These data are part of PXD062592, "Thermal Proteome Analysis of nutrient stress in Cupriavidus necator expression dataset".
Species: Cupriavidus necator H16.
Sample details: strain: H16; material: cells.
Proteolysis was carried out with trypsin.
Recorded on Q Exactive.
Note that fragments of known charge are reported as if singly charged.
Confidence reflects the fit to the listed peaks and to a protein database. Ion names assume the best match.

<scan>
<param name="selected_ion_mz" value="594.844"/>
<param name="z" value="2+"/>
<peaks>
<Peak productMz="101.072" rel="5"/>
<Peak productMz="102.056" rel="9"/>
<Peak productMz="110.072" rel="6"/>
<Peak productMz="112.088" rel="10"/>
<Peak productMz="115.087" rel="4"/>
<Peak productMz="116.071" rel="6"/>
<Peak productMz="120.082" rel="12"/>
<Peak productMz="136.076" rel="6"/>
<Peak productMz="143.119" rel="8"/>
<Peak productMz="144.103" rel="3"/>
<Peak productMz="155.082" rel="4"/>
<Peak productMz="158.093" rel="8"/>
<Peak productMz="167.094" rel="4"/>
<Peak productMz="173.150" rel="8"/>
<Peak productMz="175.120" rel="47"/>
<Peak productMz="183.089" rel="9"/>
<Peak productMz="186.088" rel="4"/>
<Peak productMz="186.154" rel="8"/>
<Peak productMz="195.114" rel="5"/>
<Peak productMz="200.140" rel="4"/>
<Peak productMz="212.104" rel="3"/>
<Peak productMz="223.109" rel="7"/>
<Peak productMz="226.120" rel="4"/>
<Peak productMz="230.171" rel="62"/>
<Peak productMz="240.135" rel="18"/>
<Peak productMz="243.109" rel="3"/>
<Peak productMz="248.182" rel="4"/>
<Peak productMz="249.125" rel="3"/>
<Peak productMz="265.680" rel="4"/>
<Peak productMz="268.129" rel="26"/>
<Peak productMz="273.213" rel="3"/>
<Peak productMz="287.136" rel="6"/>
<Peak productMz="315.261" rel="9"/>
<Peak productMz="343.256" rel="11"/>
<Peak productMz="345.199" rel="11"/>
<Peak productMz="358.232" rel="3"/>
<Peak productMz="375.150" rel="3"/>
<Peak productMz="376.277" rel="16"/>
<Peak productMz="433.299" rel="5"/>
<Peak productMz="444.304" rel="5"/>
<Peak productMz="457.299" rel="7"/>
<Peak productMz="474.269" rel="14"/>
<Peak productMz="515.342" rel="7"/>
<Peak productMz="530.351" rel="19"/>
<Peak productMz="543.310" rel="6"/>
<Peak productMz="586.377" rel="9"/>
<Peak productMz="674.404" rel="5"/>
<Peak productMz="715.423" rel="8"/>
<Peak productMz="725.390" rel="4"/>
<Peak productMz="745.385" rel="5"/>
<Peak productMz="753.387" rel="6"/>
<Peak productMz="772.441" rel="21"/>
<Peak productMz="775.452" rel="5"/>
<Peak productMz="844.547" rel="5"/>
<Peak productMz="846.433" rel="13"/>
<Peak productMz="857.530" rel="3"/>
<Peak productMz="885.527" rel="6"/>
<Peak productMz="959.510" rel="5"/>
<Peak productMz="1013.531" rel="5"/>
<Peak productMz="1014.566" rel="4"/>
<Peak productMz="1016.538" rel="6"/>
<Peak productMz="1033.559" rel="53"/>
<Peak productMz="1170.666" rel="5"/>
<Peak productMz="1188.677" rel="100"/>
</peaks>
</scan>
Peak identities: {"y(1) +R": 175.120, "y(4) +GLE": 474.269, "y(7) +AAE": 745.385, "y(8) +T": 846.433, "b(1) +(tmt)-L": 343.256, "b(2) +T": 444.304, "b(3) +A": 515.342, "b(4) +A": 586.377, "b(5) +E": 715.423, "b(6) +G": 772.441, "b(7) +L": 885.527, "b(8) +E": 1014.566, "y(1)-NH3": 158.093, "y(2)-NH3": 287.136, "a(1)": 315.261, "a(7)": 857.530, "prec": 1188.677, "E immonium": 102.056, "R-NH3 immonium": 112.088, "intact tag": 230.171}
Top candidate: (tmt)-LTAAEGLER (prob. 99%)
PTMs: a TMT 6/10/11-plex tag on the N-terminus
Molecular formula: C48[13C]4H90N13[15N]O17
Cleavages seen: 8 of 8
Organism: Cupriavidus necator
Residues whose order the peaks leave open: none